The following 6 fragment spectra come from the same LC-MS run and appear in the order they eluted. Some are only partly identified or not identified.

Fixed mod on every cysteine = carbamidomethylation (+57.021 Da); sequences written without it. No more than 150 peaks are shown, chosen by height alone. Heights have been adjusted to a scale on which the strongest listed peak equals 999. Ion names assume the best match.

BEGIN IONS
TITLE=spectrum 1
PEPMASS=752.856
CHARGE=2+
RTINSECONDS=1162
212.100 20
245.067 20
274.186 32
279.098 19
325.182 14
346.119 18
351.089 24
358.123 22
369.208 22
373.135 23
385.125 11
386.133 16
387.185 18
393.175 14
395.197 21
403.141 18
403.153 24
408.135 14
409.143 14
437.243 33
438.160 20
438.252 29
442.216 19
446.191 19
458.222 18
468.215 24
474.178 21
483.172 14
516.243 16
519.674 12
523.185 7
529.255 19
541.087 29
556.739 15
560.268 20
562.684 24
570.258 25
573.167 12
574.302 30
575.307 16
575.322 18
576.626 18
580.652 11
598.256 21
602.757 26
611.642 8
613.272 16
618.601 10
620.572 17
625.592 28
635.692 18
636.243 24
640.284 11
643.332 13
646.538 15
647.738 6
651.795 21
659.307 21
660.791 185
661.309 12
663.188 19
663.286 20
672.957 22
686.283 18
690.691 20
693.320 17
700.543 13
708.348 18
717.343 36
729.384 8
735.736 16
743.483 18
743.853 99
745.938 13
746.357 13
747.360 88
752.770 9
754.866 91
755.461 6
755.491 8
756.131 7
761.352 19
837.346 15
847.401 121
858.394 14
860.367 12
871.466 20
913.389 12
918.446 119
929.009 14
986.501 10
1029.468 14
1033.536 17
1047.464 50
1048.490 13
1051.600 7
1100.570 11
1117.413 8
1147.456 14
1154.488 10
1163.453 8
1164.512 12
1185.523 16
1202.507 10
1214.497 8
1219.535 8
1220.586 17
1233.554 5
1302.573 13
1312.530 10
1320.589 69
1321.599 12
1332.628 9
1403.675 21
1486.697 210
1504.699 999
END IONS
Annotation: y2 at 274.186; y3 at 437.243; y4 at 574.302; y6 at 746.357; y7 at 847.401; y8 at 918.446; y9 at 1047.464; y11 at 1219.535; y12 at 1320.589; y12 2+ at 660.791; y13 2+ at 717.343; b5 at 458.222; y9-H2O at 1029.468; y11-NH3 at 1202.507; y12-H2O at 1302.573; y12-H2O 2+ at 651.795; b4-H2O at 325.182; b7-H2O at 640.284; b10-H2O at 913.389; b12-NH3 at 1214.497; precursor-H2O 2+ at 743.853; precursor at 1504.699; internal GDQ(+0.98)A at 373.135; internal LTGD at 387.185; internal TGDQ(+0.98) at 403.141; y4 isotope at 575.307; y12 isotope at 1321.599
Sequence: ALTGDQ(+0.98)ATGDHYVR (99%)
Backbone bonds with an ion: 10 of 13 | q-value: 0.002 | Source protein: Anti-anti sigma factor/receiver protein PhyR (phyR, A0A0H3CBZ6)

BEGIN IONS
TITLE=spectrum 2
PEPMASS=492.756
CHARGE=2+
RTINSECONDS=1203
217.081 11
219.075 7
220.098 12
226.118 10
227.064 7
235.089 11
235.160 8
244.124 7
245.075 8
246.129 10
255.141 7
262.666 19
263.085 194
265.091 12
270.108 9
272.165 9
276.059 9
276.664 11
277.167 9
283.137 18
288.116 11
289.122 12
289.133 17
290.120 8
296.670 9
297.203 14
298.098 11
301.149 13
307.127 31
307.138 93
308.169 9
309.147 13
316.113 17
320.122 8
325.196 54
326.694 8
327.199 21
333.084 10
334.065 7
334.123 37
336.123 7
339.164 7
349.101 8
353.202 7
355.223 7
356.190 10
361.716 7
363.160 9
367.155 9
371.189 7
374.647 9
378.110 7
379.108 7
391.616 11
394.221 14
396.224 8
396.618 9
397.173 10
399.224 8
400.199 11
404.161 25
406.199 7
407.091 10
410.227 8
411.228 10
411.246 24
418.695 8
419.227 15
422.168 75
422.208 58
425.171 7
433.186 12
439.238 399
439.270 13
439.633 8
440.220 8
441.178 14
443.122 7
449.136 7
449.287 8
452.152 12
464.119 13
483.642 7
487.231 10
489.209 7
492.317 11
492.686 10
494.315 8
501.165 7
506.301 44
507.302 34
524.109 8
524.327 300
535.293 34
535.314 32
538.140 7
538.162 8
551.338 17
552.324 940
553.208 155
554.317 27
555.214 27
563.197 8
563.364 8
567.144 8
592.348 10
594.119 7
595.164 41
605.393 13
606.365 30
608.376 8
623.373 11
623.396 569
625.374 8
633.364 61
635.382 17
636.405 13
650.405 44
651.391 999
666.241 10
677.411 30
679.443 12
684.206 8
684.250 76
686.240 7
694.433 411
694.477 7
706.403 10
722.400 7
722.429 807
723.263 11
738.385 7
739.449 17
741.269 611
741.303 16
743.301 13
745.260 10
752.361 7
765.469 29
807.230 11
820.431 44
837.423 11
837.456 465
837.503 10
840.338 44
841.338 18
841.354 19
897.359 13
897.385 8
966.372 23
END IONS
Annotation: y2 at 263.085; y3 at 334.123; y4 at 433.186; b3 at 325.196; b4 at 439.238; b5 at 552.324; b5 2+ at 276.664; b6 at 651.391; b7 at 722.429; b7 2+ at 361.716; b8 at 837.456; b8 2+ at 419.227; y2-H2O at 245.075; y3-H2O at 316.113; b3-NH3 at 308.169; b4-NH3 at 422.208; b5-NH3 at 535.293; b7-NH3 2+ at 353.202; b8-NH3 at 820.431; b8-H2O 2+ at 410.227; a3 at 297.203; a4 at 411.246; a5 at 524.327; a6 at 623.396; a7 at 694.433; internal PAN at 283.137; internal NLV at 327.199; internal PANL at 396.224; internal LVAD at 399.224
Sequence: RPANLVADE (99%)
Backbone bonds with an ion: 6 of 8 | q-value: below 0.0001 | Source protein: Glutamate dehydrogenase/leucine dehydrogenase (CCNA_02164, A0A0H3CBC2)

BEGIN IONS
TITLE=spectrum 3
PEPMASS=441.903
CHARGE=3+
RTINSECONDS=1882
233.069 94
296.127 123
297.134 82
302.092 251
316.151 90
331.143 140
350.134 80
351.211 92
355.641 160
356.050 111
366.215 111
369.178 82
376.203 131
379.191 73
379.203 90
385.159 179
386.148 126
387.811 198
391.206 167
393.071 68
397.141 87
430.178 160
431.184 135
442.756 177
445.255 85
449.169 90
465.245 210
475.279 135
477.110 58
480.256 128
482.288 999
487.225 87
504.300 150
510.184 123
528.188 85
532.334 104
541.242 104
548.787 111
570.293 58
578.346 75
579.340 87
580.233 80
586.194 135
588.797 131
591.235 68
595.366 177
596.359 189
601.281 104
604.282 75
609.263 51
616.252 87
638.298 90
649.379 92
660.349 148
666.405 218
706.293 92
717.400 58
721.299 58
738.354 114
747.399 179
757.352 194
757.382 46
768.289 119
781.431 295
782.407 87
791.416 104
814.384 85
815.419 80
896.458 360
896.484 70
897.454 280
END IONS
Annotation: y4 at 482.288; y5 at 595.366; y6 at 666.405; y7 at 781.431; y8 at 896.458; y10 2+ at 548.787; y5-NH3 at 578.346; y6-NH3 at 649.379; internal SLD at 316.151; y8 isotope at 897.454
Sequence: INSLDDALAHVR (99%)
Backbone bonds with an ion: 6 of 11 | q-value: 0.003 | Source protein: TolB protein (CCNA_00115, A0A0H3C2S9)

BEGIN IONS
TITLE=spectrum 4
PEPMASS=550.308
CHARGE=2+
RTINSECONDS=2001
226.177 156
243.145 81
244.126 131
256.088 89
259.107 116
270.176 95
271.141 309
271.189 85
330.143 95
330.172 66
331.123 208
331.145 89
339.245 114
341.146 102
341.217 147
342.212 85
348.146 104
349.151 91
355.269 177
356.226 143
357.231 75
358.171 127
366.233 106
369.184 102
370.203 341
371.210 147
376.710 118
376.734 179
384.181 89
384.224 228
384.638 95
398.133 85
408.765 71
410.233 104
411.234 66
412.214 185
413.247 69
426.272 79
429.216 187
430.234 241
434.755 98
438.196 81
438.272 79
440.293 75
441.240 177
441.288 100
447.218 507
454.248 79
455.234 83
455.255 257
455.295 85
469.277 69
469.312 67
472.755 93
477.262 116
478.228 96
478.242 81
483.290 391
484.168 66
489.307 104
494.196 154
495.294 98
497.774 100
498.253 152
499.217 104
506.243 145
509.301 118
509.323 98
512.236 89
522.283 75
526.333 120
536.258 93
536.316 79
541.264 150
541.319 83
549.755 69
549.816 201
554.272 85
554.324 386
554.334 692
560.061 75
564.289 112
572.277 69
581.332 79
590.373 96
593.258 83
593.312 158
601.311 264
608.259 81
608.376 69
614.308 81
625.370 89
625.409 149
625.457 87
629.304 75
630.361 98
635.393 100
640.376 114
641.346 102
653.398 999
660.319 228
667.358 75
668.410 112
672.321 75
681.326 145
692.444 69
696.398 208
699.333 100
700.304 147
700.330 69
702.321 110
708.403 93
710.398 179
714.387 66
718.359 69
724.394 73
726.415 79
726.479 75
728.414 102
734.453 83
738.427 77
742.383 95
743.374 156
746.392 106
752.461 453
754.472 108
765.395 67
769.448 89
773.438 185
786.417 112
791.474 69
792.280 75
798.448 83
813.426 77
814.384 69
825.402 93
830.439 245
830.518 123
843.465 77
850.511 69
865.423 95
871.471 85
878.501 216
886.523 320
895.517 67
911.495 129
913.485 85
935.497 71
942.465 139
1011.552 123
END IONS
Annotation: y4 at 348.146; y5 at 447.218; y8 at 660.319; y10 at 830.439; b3 at 270.176; b5 at 440.293; b7 at 554.334; b8 at 653.398; b9 at 752.461; y4-H2O at 330.143; y4-NH3 at 331.123; y5-H2O at 429.216; y9-H2O at 699.333; y11-H2O at 911.495; b7-H2O at 536.316; b8-H2O at 635.393; b9-H2O at 734.453; b10-H2O at 791.474; b11-H2O at 878.501; a7 at 526.333; internal VGS at 244.126; internal GGGV at 271.141; internal AVLG at 341.217; internal VGSN at 358.171; y9-H2O isotope at 700.330
Sequence: VAVLGGGVVGSNA (65%) / other (35%)

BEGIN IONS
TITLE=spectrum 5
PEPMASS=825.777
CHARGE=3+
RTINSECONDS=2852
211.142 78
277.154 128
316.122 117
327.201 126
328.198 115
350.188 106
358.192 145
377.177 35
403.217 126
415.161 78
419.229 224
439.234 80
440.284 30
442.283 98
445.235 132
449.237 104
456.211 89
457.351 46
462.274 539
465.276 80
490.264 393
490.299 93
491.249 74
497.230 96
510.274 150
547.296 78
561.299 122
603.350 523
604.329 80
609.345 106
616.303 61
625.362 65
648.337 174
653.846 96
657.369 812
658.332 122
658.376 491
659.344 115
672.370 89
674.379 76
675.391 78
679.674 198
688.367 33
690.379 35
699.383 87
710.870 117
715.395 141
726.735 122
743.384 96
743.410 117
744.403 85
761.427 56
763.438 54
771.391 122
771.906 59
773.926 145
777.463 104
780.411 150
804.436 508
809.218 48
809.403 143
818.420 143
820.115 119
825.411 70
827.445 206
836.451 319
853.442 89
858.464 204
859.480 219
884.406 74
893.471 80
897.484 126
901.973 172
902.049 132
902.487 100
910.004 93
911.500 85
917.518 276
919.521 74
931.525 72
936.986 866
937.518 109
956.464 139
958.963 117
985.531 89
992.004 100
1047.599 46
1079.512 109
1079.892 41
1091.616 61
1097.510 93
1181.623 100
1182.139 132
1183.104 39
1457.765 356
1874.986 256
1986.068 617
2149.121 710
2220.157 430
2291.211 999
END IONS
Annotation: y6 at 657.369; y7 at 804.436; y8 at 917.518; y11 2+ at 609.345; y13 2+ at 715.395; y18 2+ at 936.986; y19 at 1986.068; y20 at 2149.121; y21 at 2220.157; y22 at 2291.211; y23 2+ at 1181.623; b4 at 327.201; b5 at 490.264; b6 at 603.350; b7 at 674.379; b8 at 761.427; b10 at 931.525; b15 at 1457.765; b17 2+ at 836.451; y3-NH3 at 328.198; b8-H2O at 743.410; b16-NH3 2+ at 771.391; b17-H2O 2+ at 827.445; a5 at 462.274; precursor-NH3 3+ at 820.115; internal YI at 277.154; internal AAYI at 419.229; internal DPDK at 456.211; y6 isotope at 658.376
Sequence: IAAAYIASGLDPDKATIFPQSAVR (99%)
Backbone bonds with an ion: 15 of 23 | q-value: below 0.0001 | Source protein: Tryptophan--tRNA ligase (trpS, Q9AC05)

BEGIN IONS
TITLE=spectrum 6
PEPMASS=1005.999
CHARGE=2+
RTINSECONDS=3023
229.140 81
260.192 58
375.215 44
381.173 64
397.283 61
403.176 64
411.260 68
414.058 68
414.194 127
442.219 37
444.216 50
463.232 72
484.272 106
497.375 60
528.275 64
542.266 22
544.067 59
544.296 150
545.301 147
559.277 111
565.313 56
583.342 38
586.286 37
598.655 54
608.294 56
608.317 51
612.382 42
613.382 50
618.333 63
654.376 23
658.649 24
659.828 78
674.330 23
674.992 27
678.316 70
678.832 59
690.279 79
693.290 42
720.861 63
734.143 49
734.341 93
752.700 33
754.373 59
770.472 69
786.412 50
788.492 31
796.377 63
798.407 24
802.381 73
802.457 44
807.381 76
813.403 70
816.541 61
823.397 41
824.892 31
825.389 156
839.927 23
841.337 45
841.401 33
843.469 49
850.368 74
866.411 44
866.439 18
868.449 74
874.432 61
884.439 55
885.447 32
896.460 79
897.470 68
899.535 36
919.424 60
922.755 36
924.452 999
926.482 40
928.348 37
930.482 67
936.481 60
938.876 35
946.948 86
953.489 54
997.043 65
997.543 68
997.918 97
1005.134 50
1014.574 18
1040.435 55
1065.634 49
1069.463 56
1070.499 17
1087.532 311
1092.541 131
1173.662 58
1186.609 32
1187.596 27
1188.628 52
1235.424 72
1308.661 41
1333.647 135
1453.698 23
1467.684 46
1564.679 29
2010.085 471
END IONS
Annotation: y5 at 544.296; y8 at 919.424; y10 at 1087.532; y11 at 1186.609; y12 at 1333.647; b7 at 678.316; b8 at 825.389; b9 at 924.452; b11 at 1092.541; b14 at 1467.684; b14 2+ at 734.341; b8-H2O at 807.381; b12-H2O 2+ at 586.286; b18-H2O 2+ at 930.482; a9 at 896.460; internal PAPD at 381.173; internal PLSL at 411.260; a9 isotope at 897.470
Sequence: HEPATAAFVPAPDYPLSLD (70%) / other (30%)

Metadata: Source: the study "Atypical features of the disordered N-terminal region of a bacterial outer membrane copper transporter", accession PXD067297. Material from Caulobacter vibrioides NA1000 was analysed. Conditions of this sample: strain: NA1000; medium: PYE. Digestion enzyme: trypsin. The spectra were recorded on timsTOF Pro.